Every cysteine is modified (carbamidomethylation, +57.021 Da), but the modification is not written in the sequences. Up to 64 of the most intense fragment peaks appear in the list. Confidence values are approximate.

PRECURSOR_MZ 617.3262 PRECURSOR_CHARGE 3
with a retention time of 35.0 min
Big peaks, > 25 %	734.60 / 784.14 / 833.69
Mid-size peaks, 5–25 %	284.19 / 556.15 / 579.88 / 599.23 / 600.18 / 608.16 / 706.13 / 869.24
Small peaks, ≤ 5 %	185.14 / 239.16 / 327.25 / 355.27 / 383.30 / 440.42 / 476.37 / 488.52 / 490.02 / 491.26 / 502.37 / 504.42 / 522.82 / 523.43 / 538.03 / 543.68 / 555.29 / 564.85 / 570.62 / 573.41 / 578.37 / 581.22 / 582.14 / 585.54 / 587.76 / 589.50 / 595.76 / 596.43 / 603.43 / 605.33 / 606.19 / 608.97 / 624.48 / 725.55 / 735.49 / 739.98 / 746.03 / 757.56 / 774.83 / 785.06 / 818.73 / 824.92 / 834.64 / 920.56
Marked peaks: y(11)++ at 595.76; y(13)++ at 706.13; y(14)++ at 734.60; y(15)++ at 784.14; y(16)++ at 833.69; y(16)+++ at 556.15; y(17)++ at 869.24; y(17)+++ at 579.88; b(3) at 284.19; b(4) at 383.30; b(6) at 603.43; y(14)-H2O++ at 725.55; a(4) at 355.27
Interpretation: IAVVGYGSQGHAHAQNLK (confidence 99%)
Modifications: none | Formula: C81H128N26O24 | Mass error: -1.5 ppm | Explained intensity: 76% | Bond coverage: 7 of 17 | Taxon: Staphylococcus aureus | Precursor neutral mass: 1848.957 Da

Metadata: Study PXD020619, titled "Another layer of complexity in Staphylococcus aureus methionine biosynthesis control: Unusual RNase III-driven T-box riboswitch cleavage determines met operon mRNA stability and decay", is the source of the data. Derived from Staphylococcus aureus subsp. aureus str. Newman. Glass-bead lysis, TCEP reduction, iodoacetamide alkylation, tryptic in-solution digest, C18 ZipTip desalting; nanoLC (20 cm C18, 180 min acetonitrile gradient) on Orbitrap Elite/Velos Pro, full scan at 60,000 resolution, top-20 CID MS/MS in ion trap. The protein sample was treated with trypsin for digestion. Fragmentation method: CID. Fragments were measured at unit resolution, so match them within 0.5 m/z.